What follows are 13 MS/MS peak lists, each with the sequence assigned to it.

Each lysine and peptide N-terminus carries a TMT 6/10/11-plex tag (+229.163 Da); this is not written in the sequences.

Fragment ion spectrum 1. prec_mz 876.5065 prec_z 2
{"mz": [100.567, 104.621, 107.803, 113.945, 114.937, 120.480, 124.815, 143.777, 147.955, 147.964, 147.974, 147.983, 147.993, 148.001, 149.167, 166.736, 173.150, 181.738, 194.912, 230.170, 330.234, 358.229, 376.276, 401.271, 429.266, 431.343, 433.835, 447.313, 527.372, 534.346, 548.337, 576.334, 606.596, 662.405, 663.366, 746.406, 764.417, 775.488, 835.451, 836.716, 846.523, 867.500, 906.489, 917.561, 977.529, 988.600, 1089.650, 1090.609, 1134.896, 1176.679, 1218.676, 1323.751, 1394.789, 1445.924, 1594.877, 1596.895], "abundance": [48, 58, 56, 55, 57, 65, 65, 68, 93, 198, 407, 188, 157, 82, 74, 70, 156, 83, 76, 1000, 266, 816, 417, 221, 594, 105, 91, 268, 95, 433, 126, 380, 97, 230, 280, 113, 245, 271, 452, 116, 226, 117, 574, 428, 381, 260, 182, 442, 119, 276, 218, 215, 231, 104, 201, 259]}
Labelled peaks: 376.28 = y1; 447.31 = y2; 534.35 = y3; 662.41 = y4; 775.49 = y5; 846.52 = y6; 917.56 = y7; 988.60 = y8; 1089.65 = y9; 1176.68 = y10; 1323.75 = y11; 1394.79 = y12; 358.23 = b1; 429.27 = b2; 576.33 = b3; 663.37 = b4; 764.42 = b5; 835.45 = b6; 906.49 = b7; 977.53 = b8; 1090.61 = b9; 1218.68 = b10; 746.41 = b5-H2O; 330.23 = a1; 401.27 = a2; 548.34 = a3; 867.50 = p-H2O^2; 230.17 = tag ion
Peptide: QAFSTAAALQSAK
Assignment confidence: very strong
Share of listed intensity explained: 75%
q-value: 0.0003
Stretches of unproven order: none

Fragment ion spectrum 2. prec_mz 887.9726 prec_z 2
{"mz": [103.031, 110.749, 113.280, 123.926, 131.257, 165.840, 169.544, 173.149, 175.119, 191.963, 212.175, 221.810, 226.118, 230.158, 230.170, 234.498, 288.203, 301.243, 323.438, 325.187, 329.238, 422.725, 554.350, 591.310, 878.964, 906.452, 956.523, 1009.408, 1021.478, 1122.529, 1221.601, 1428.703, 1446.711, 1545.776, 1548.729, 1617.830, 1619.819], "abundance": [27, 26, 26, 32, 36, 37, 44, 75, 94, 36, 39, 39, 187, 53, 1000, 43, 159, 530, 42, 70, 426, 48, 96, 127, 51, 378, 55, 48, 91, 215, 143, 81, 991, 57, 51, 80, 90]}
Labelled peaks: 175.12 = y1; 288.20 = y2; 591.31 = y5; 906.45 = y8; 1021.48 = y9; 1122.53 = y10; 1221.60 = y11; 1446.71 = y13; 329.24 = b1; 554.35 = b3; 956.52 = b7; 1428.70 = y13-H2O; 301.24 = a1; 878.96 = p-H2O^2; 226.12 = int(PQ); 325.19 = int(PQV); 230.17 = tag ion
Peptide: VPQVTDSVESSELR
Assignment confidence: very strong
Share of listed intensity explained: 83%
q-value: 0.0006
Stretches of unproven order: P2-Q3, V8-E9, S10-E12

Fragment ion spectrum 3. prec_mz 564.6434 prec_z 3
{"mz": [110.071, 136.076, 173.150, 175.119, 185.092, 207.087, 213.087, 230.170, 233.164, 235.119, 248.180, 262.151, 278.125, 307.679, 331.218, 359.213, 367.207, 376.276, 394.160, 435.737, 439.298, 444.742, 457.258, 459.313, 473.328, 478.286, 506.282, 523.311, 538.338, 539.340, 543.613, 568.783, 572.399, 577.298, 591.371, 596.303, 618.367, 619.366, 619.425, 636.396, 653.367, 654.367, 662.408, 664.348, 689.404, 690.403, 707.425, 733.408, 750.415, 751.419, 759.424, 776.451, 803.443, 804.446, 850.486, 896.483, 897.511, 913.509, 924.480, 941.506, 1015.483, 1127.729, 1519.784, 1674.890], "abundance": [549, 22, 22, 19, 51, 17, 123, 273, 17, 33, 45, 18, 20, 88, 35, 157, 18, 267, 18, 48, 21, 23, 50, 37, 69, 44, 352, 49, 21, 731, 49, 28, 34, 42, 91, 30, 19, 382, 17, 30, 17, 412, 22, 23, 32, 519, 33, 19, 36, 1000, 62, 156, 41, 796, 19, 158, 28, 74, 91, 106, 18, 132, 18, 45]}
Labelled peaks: 376.28 = y1; 539.34 = y2; 654.37 = y3; 751.42 = y4; 444.74 = y5^2; 359.21 = b1; 506.28 = b2; 619.37 = b3; 690.40 = b4; 804.45 = b5; 941.51 = b6; 577.30 = b8^2; 733.41 = y4-H2O; 367.21 = y4-H2O^2; 435.74 = y5-H2O^2; 924.48 = b6-NH3; 568.78 = b8-NH3^2; 331.22 = a1; 478.29 = a2; 591.37 = a3; 662.41 = a4; 776.45 = a5; 913.51 = a6; 185.09 = int(PD-CO); 213.09 = int(PD); 235.12 = int(HP); 110.07 = immonium H; 136.08 = immonium Y; 230.17 = tag ion
Peptide: EFIANHPDYK
Assignment confidence: very strong
Share of listed intensity explained: 83%
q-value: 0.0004
Stretches of unproven order: none

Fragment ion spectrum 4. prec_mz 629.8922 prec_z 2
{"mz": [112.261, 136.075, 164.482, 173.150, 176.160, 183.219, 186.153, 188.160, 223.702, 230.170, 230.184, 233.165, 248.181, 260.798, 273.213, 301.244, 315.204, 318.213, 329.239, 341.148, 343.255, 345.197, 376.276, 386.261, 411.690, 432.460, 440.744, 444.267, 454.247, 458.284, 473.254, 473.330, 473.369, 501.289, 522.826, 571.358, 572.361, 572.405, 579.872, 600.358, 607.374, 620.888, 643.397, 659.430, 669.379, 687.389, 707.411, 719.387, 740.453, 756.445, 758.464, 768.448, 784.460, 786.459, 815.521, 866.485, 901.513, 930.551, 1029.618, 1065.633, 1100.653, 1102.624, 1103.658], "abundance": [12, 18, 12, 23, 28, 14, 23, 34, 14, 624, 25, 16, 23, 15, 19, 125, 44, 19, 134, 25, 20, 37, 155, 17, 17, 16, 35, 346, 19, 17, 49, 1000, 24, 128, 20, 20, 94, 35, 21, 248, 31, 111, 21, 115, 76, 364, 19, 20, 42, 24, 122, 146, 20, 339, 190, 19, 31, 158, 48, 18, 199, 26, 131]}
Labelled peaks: 376.28 = y1; 473.33 = y2; 659.43 = y4; 815.52 = y6; 930.55 = y7; 329.24 = b1; 444.27 = b2; 501.29 = b3; 600.36 = b4; 687.39 = b5; 786.46 = b6; 669.38 = b5-H2O; 768.45 = b6-H2O; 301.24 = a1; 572.36 = a4; 758.46 = a6; 620.89 = p-H2O^2; 230.17 = tag ion
Peptide: VDGVSVPK
Assignment confidence: very strong
Share of listed intensity explained: 77%
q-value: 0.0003
Stretches of unproven order: none

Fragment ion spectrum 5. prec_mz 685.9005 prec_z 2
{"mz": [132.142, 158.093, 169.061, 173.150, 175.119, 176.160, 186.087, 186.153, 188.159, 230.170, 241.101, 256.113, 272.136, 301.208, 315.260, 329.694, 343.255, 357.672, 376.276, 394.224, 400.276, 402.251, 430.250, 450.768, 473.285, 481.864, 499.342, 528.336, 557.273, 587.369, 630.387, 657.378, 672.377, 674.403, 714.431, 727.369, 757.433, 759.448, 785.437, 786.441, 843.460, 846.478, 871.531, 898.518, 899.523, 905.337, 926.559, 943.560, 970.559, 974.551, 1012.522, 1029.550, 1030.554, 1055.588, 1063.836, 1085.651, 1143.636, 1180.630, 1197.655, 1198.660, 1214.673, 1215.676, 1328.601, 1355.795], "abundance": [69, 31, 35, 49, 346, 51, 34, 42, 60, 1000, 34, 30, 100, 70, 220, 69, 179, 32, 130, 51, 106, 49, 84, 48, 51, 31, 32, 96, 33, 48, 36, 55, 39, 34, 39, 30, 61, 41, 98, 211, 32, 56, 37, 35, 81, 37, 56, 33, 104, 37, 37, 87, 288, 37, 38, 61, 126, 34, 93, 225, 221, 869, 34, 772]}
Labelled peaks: 175.12 = y1; 402.25 = y3; 473.29 = y4; 714.43 = y6; 343.26 = b1; 400.28 = b2; 528.34 = b3; 657.38 = b4; 785.44 = b5; 898.52 = b6; 158.09 = y1-NH3; 272.14 = y2-NH3; 315.26 = a1; 230.17 = tag ion
Peptide: LGQEQLALNR
Assignment confidence: very strong
Share of listed intensity explained: 33%
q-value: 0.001
Stretches of unproven order: L8-N9

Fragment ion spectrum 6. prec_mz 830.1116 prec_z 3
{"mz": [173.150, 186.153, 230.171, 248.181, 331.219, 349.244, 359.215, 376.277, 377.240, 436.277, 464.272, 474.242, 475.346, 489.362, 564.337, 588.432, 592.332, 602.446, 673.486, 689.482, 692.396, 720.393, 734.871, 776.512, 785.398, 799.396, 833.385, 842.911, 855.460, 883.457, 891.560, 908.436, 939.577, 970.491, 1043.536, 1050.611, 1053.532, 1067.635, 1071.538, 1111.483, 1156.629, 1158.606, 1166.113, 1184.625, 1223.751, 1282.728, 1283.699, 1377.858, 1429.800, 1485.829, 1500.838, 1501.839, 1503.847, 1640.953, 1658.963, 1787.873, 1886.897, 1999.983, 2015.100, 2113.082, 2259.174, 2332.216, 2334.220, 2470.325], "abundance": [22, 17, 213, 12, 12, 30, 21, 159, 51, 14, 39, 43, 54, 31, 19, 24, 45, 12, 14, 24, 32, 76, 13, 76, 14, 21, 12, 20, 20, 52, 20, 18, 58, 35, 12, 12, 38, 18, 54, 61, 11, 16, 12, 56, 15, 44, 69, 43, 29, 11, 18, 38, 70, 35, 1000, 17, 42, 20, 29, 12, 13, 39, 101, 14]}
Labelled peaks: 376.28 = y1; 489.36 = y2; 602.45 = y3; 673.49 = y4; 891.56 = y6; 1377.86 = y8; 2015.10 = y15; 359.22 = b1; 474.24 = b2; 833.39 = b7; 1111.48 = b9; 734.87 = b10^2; 799.40 = b11^2; 842.91 = b12^2; 908.44 = b13^2; 1886.90 = b14; 1999.98 = b15; 2113.08 = b16; 331.22 = a1; 230.17 = tag ion
Peptide: EDGSGSAYDKESMAIIK
Assignment confidence: very strong
Share of listed intensity explained: 25%
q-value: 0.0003
Stretches of unproven order: G3-A7, Y8-D9

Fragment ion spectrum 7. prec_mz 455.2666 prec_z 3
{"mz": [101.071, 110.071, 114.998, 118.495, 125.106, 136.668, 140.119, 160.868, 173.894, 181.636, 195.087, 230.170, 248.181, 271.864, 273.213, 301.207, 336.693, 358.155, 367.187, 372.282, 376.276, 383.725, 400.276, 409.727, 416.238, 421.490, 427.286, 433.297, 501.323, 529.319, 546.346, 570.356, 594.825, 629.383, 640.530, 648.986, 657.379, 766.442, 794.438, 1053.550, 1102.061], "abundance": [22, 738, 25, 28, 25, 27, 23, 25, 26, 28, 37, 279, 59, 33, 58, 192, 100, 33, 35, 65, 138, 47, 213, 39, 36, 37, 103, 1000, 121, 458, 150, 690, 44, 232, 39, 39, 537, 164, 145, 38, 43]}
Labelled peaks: 376.28 = y1; 433.30 = y2; 570.36 = y3; 301.21 = b1; 400.28 = b2; 529.32 = b3; 657.38 = b4; 794.44 = b5; 409.73 = y5-NH3^2; 273.21 = a1; 372.28 = a2; 501.32 = a3; 629.38 = a4; 766.44 = a5; 195.09 = int(HG); 101.07 = immonium Q; 110.07 = immonium H; 230.17 = tag ion
Peptide: AVEQHHGK
Assignment confidence: very strong
Share of listed intensity explained: 83%
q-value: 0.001
Stretches of unproven order: none

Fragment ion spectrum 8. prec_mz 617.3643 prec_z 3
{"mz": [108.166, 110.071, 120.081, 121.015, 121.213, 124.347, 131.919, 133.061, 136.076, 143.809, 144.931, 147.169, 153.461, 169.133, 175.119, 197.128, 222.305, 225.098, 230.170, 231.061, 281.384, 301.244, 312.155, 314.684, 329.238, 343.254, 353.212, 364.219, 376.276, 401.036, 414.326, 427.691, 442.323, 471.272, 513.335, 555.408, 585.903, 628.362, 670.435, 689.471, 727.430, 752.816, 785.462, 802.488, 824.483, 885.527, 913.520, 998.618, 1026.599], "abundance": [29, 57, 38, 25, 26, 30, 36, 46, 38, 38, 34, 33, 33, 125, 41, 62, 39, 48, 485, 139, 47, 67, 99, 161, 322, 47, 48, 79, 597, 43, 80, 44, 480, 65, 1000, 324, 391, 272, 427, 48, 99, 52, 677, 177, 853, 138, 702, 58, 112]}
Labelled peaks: 376.28 = y1; 513.34 = y2; 628.36 = y3; 314.68 = y3^2; 727.43 = y4; 364.22 = y4^2; 824.48 = y5; 329.24 = b1; 442.32 = b2; 555.41 = b3; 670.44 = b4; 785.46 = b5; 913.52 = b6; 1026.60 = b7; 301.24 = a1; 414.33 = a2; 885.53 = a6; 169.13 = int(PV-CO); 197.13 = int(PV); 231.06 = int(DD); 312.16 = int(PVD); 110.07 = immonium H; 230.17 = tag ion
Peptide: VIIDDQLPVDHK
Assignment confidence: very strong
Share of listed intensity explained: 83%
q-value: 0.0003
Stretches of unproven order: none

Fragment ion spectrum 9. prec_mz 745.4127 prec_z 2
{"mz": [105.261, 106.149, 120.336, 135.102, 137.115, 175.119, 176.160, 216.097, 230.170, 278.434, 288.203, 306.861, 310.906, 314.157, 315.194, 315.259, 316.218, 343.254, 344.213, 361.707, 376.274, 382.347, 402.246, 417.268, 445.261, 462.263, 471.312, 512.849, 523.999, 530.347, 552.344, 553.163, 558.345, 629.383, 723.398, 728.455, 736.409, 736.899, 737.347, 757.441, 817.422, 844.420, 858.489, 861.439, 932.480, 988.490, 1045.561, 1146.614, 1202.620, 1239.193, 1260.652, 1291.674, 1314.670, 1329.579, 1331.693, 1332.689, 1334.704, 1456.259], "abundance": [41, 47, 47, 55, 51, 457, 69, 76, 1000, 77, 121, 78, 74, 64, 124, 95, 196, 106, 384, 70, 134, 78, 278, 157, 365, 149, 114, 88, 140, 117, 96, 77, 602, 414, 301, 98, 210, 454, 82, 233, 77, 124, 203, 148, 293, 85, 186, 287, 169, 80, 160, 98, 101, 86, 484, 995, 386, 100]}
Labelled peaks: 175.12 = y1; 288.20 = y2; 402.25 = y3; 861.44 = y7; 932.48 = y8; 1045.56 = y9; 1146.61 = y10; 344.21 = b1; 445.26 = b2; 558.35 = b3; 629.38 = b4; 757.44 = b5; 858.49 = b6; 1202.62 = b9; 844.42 = y7-NH3; 316.22 = a1; 417.27 = a2; 530.35 = a3; 736.41 = p-H2O^2; 736.90 = p-NH3^2; 230.17 = tag ion
Peptide: NTLAQTTENLR
Assignment confidence: very strong
Share of listed intensity explained: 56%
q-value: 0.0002
Stretches of unproven order: T7-E8

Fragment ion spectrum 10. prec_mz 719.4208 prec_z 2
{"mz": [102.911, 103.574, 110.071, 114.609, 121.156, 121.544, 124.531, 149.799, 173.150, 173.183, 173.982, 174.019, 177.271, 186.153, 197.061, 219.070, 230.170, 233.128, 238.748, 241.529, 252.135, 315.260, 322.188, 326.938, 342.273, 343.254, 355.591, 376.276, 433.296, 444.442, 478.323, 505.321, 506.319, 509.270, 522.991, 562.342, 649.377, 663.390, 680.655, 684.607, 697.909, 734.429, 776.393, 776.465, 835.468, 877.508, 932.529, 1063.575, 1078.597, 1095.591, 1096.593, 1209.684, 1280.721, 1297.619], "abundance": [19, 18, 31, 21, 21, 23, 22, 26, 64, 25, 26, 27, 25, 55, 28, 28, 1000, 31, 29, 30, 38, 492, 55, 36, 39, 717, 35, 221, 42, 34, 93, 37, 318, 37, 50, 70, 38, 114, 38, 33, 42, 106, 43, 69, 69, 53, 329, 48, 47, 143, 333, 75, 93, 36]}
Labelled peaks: 376.28 = y1; 505.32 = y2; 562.34 = y3; 663.39 = y4; 734.43 = y5; 835.47 = y6; 932.53 = y7; 1095.59 = y8; 343.25 = b1; 506.32 = b2; 315.26 = a1; 478.32 = a2; 230.17 = tag ion
Peptide: IYPTATGEK
Assignment confidence: very strong
Share of listed intensity explained: 67%
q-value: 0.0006
Stretches of unproven order: none

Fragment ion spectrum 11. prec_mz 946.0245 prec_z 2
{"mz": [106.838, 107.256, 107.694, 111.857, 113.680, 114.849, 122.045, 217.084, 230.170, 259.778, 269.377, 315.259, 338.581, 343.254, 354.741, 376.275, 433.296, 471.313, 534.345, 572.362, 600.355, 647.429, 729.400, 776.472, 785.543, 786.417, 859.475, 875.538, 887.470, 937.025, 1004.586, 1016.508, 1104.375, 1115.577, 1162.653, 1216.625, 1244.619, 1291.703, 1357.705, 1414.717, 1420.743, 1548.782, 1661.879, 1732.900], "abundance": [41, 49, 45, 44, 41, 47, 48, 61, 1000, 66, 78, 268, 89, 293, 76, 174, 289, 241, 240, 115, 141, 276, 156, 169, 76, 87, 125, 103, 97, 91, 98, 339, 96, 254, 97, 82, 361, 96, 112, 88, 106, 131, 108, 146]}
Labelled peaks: 376.28 = y1; 433.30 = y2; 534.35 = y3; 647.43 = y4; 776.47 = y5; 875.54 = y6; 1004.59 = y7; 1162.65 = y9; 1291.70 = y10; 1420.74 = y11; 1548.78 = y12; 343.25 = b1; 471.31 = b2; 600.36 = b3; 729.40 = b4; 786.42 = b5; 887.47 = b6; 1016.51 = b7; 1115.58 = b8; 1244.62 = b9; 1357.71 = b10; 315.26 = a1; 572.36 = a3; 859.48 = a6; 1216.63 = a9; 937.03 = p-H2O^2; 230.17 = tag ion
Peptide: IQEEGTEVELTGK
Assignment confidence: very strong
Share of listed intensity explained: 82%
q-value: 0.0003
Stretches of unproven order: none

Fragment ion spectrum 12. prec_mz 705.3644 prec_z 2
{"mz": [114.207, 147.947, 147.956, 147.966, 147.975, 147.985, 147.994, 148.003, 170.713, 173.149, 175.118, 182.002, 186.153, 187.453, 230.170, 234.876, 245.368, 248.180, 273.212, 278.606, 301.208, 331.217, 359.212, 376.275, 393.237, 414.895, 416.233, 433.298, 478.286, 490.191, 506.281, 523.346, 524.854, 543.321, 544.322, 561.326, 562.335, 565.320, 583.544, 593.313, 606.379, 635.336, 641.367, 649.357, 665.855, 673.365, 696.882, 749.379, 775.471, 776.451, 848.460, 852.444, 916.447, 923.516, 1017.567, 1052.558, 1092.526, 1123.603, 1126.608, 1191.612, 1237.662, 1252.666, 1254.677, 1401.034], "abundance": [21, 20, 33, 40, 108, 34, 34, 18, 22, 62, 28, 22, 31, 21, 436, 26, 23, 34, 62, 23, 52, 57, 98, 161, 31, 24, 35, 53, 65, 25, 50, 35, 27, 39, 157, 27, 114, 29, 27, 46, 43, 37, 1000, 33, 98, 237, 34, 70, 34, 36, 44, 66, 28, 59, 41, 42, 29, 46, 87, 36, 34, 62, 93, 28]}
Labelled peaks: 376.28 = y1; 523.35 = y2; 359.21 = b1; 506.28 = b2; 593.31 = b3; 606.38 = y3-CH4SO; 331.22 = a1; 478.29 = a2; 565.32 = a3; 673.37 = p-CH4SO^2; 230.17 = tag ion
Peptide: EFSM[+15.9949]M[+15.9949]FK
Assignment confidence: strong
Share of listed intensity explained: 28%
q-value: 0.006
Stretches of unproven order: none

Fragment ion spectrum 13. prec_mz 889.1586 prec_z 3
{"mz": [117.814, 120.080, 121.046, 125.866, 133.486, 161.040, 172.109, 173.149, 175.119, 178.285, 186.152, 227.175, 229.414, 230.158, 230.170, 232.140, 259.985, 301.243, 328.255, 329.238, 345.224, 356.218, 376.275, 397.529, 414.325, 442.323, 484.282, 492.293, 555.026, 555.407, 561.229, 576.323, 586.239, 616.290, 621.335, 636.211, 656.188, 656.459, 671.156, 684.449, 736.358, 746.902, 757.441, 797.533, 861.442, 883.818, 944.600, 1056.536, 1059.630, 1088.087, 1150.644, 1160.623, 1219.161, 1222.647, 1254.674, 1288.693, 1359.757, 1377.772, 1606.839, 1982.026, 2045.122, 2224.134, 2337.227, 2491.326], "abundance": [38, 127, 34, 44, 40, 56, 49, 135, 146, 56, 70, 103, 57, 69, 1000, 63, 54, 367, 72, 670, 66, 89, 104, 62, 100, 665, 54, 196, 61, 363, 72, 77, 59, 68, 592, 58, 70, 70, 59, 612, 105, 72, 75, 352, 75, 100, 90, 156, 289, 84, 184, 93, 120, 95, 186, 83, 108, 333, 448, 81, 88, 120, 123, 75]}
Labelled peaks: 175.12 = y1; 232.14 = y2; 345.22 = y3; 492.29 = y4; 621.34 = y5; 736.36 = y6; 1150.64 = y8; 1377.77 = y10; 746.90 = y11^2; 1606.84 = y12; 861.44 = y13^2; 1982.03 = y15; 2224.13 = y17; 2337.23 = y18; 329.24 = b1; 442.32 = b2; 555.41 = b3; 684.45 = b4; 797.53 = b5; 944.60 = b6; 1059.63 = b7; 1288.69 = b9; 2045.12 = b14; 1359.76 = y10-H2O; 301.24 = a1; 414.33 = a2; 656.46 = a4; 227.18 = int(II); 356.22 = int(IIE); 120.08 = immonium F; 230.17 = tag ion
Peptide: VIIELFDNDQVGKDEFLGR
Assignment confidence: very strong
Share of listed intensity explained: 76%
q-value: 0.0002
Stretches of unproven order: Q10-V11, G12-K13

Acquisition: The sample was obtained from Canis lupus familiaris. APEX2 biotin-phenol labelling, SP3 digestion with trypsin, TMT10plex labelling, high-pH fractionation into 6 fractions, nanoLC on Orbitrap Fusion Lumos, data-dependent acquisition. Enzymatic digestion was performed using trypsin. The peptides were measured on Orbitrap Fusion Lumos.